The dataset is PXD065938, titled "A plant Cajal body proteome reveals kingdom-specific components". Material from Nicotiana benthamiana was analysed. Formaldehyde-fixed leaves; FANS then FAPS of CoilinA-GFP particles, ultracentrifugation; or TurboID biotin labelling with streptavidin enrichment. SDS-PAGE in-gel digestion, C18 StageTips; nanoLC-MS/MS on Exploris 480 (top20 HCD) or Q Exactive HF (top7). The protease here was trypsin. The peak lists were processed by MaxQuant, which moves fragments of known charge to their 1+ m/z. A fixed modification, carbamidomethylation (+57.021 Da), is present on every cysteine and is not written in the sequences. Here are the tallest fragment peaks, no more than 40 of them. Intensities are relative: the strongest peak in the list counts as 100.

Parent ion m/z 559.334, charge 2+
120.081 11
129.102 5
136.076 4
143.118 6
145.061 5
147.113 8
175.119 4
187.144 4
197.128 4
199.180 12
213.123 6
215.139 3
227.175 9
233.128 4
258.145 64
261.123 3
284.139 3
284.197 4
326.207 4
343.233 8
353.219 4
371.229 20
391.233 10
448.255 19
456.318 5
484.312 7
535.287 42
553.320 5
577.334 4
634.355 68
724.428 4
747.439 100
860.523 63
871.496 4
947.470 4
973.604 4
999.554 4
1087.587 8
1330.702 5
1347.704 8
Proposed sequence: SGLLLVSGPFK, 99%
Modified residues: none
Explained intensity: 84%
Fragment matches: y1 at 147.113 | y3 at 391.233 | y4 at 448.255 | y5 at 535.287 | y6 at 634.355 | y7 at 747.439 | y8 at 860.523 | y9 at 973.604 | b2 at 145.061 | b3 at 258.145 | b4 at 371.229 | b5 at 484.312 | y1-H2O at 129.102 | b4-H2O at 353.219 | a4 at 343.233 | a5 at 456.318 | int LL-CO at 199.180 | int LL at 227.175 | int GLL at 284.197 | imm. F at 120.081